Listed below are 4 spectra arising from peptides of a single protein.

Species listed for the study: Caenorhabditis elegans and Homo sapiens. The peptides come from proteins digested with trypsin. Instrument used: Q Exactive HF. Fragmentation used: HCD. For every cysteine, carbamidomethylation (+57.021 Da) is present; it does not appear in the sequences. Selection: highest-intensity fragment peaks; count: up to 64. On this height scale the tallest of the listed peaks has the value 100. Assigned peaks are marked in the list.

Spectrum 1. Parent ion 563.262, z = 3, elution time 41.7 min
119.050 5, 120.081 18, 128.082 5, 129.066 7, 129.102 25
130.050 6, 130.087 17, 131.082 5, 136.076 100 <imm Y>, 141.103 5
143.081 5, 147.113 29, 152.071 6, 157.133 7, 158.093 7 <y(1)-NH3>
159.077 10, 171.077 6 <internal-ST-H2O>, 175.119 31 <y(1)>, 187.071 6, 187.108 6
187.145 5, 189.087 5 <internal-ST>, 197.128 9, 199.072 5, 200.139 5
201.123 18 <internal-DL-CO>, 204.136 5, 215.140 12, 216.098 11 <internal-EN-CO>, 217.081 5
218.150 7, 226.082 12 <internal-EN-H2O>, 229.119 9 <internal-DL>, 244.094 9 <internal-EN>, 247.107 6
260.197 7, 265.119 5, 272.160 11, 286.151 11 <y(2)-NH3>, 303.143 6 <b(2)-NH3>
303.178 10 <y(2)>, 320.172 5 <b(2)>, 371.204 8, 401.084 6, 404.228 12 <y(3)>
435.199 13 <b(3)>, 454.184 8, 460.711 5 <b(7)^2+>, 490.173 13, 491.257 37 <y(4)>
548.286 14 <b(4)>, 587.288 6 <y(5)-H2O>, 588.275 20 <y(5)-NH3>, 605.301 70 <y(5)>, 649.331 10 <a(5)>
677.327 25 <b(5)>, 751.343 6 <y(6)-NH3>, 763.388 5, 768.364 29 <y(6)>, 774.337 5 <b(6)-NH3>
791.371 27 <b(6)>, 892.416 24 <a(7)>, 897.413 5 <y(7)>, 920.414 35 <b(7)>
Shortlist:
1. YRDLENEYNSTQR (99%)

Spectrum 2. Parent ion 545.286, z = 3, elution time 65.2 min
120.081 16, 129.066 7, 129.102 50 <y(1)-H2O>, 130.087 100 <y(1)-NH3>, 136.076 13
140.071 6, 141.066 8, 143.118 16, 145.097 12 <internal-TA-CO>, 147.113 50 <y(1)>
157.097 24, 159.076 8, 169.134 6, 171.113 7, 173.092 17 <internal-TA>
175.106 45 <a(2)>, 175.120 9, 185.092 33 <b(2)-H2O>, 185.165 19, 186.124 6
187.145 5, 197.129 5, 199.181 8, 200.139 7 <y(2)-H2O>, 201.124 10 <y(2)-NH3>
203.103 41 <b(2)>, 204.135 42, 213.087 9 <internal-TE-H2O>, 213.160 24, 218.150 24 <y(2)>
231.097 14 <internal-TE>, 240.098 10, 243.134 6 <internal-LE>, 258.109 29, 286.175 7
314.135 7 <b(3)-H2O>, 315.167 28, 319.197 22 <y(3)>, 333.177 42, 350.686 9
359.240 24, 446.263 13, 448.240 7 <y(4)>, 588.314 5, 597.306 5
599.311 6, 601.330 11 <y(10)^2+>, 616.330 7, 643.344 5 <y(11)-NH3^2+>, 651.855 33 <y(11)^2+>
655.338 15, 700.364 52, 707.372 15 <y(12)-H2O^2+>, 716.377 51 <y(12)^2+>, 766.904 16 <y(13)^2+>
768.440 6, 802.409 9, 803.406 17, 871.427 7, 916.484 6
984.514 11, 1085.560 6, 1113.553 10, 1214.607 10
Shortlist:
1. TTETDLRQQLETAK (99%)

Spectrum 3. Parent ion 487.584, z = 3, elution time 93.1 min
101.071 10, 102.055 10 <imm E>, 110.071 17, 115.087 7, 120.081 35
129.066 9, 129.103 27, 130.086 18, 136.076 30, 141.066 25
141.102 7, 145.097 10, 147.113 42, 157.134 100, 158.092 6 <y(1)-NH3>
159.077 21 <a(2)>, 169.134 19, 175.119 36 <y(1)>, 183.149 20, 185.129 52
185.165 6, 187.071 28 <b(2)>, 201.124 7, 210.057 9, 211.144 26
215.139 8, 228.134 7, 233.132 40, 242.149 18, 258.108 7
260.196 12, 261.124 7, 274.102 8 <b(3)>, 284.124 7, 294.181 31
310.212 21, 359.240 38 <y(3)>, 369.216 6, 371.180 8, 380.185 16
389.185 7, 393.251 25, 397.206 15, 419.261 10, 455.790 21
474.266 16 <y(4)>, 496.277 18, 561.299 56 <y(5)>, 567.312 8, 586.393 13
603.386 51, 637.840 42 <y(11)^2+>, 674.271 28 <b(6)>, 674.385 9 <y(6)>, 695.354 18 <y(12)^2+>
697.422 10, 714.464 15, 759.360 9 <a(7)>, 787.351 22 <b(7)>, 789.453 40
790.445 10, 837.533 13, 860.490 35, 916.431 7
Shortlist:
1. ADSERDILSDALR (99%)

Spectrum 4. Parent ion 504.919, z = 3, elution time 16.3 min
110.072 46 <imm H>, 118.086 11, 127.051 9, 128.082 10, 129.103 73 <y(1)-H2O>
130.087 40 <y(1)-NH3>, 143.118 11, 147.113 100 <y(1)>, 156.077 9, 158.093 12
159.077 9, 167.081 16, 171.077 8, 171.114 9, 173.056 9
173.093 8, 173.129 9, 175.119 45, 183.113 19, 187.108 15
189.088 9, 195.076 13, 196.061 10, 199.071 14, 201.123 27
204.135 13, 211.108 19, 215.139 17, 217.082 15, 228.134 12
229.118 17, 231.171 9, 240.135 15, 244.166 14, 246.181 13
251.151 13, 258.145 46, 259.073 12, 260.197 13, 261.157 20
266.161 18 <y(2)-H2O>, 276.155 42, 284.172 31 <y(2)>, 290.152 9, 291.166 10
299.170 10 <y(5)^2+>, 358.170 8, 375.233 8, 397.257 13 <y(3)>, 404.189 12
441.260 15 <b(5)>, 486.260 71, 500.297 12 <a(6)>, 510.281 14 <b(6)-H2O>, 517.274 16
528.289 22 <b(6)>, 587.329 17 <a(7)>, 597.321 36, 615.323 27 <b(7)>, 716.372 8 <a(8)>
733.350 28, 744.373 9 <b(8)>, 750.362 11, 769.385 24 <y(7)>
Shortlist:
1. IRGGGSSEGDAELHK (99%)

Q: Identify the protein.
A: Rootletin-like coiled-coil domain-containing protein (lfi-1, A0A5E4LWV7, Caenorhabditis elegans).